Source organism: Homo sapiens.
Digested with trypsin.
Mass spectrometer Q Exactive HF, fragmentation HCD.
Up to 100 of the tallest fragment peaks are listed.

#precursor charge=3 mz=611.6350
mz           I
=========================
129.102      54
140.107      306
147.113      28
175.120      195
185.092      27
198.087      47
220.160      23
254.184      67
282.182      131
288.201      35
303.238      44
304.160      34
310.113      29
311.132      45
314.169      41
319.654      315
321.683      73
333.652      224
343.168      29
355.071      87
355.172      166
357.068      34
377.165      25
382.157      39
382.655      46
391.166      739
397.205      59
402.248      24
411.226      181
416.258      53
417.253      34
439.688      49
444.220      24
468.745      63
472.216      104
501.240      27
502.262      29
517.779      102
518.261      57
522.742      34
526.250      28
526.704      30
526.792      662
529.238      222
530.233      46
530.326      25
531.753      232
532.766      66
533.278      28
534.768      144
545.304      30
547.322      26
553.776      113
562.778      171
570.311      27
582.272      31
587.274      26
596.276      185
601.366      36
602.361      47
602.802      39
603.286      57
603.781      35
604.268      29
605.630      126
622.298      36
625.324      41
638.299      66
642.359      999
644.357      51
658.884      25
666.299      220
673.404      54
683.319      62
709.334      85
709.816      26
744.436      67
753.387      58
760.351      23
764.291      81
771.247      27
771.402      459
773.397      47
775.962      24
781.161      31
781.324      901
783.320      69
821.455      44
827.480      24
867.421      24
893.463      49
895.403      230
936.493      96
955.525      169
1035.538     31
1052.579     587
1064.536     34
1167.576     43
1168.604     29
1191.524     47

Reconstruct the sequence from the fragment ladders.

The precursor's neutral mass is 1831.883 Da, given m/z 611.6350 and charge 3+.

y series read C-terminus first; origin at water plus a proton (19.018):
y1 175.120: +156.102 = R
y2 288.201: +113.081 = L/I
y3 416.258: +128.057 = Q
y4 545.304: +129.046 = E
y5 642.359: +97.055 = P
y6 771.402: +129.043 = E
y(n) 955.525: +184.123 = a gap (could be A + L/I, in either order)
y(n) 1052.579: +97.054 = P
Interval from the last y ion to the full peptide (MH+): 780.31 = a gap of unknown composition

b ions, from the N-terminus, starting at a proton (1.007):
b(n) 472.216: +471.209 = a gap of unknown composition
b(n) 529.238: +57.022 = G
b(n) 666.299: +137.061 = H
b(n) 781.324: +115.025 = D

The steps fix [471.209]GHDP[184.123]EPEQLR, where a mass stands for residues that they leave open. L = Leu or Ile.

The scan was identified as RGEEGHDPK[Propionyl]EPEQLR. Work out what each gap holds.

471.209 Da is RGEE, whose residues add up to 471.208.
184.123 Da is K[Propionyl], whose residues add up to 184.121.
Whole peptide: calculated 1831.881 Da, measured 1831.883.

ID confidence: 0.90
Assigned peaks: y5 = 642.36, b7 = 781.32, b7++ = 391.17, y8++ = 526.79, y8 = 1052.58, y6 = 771.40, b9++ = 531.75, b6++ = 333.65, b5 = 529.24, b6 = 666.30, y1 = 175.12, b10++ = 596.28, internal PK[Propionyl]E = 411.23, y7 = 955.53, internal PK[Propionyl] = 282.18, parent-H2O+++ = 605.63, b4 = 472.22, b7-NH3 = 764.29, y5++ = 321.68, internal PK[Propionyl]-CO = 254.18, a6 = 638.30, y6-H2O = 753.39, y3 = 416.26, b8++ = 439.69, b7-NH3++ = 382.66, internal K[Propionyl]E = 314.17, b7-H2O++ = 382.16, y2 = 288.20, b9-H2O++ = 522.74, y4 = 545.30, internal GHD = 310.11, internal DPK[Propionyl]E = 526.25, a5 = 501.24, b10-H2O++ = 587.27, a4 = 444.22